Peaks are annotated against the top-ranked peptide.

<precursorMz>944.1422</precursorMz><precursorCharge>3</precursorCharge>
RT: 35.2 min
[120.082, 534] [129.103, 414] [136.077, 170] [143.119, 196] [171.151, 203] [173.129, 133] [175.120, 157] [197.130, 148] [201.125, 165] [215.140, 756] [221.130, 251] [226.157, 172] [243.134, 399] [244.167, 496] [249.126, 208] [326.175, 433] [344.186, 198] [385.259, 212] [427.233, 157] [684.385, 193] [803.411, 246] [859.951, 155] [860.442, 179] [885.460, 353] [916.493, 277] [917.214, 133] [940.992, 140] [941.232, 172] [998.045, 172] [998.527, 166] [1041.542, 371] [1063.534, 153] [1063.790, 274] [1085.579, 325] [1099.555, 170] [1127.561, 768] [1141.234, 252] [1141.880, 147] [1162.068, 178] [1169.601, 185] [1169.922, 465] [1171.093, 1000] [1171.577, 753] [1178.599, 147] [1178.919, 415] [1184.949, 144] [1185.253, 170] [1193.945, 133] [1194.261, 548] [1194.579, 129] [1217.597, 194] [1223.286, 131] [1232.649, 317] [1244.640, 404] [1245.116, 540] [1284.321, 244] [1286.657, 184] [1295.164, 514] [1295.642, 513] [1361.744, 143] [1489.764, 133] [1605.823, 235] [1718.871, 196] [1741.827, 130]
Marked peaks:
- 120.082: imm F
- 136.077: imm Y
- 175.120: y1+
- 215.140: a2+
- 243.134: b2+
- 326.175: b3-H2O+
- 344.186: b3+
- 385.259: y3+
- 684.385: y7+
- 885.460: y9+
- 1085.579: y11+
- 1162.068: y22-NH3++
- 1232.649: y12+
Proposed peptides:
1. ELTFSGDSYIIDEKFSLSNNGGAPLR (fairly confident, 90%)
Theoretical neutral mass: 2829.3821 Da
Precursor mass error: +8.0 ppm
Bond coverage: 8 of 25
Neutral mass: 2829.405 Da
Residues whose order the peaks leave open: E1-L2, F4-K14, S16-L17, S18-N19, N20-A23, P24-L25

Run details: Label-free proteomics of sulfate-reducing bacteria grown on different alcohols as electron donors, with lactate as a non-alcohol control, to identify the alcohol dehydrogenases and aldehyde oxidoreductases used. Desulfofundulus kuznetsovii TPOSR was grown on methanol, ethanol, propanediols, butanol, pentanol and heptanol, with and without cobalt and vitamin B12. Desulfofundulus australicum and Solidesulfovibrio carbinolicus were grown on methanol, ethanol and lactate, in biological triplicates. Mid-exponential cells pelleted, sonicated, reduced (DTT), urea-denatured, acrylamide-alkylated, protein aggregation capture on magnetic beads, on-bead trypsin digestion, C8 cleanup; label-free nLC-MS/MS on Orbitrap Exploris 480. Sample conditions: material: cells; genotype: wild type; treatment: electron donor: ethanol; dose: 20 mM; medium: sulfate basal medium with cobalt and vitamin B12; time: mid-exponential phase. Peptides were generated by digestion with trypsin. Instrument: Orbitrap Exploris 480, HCD.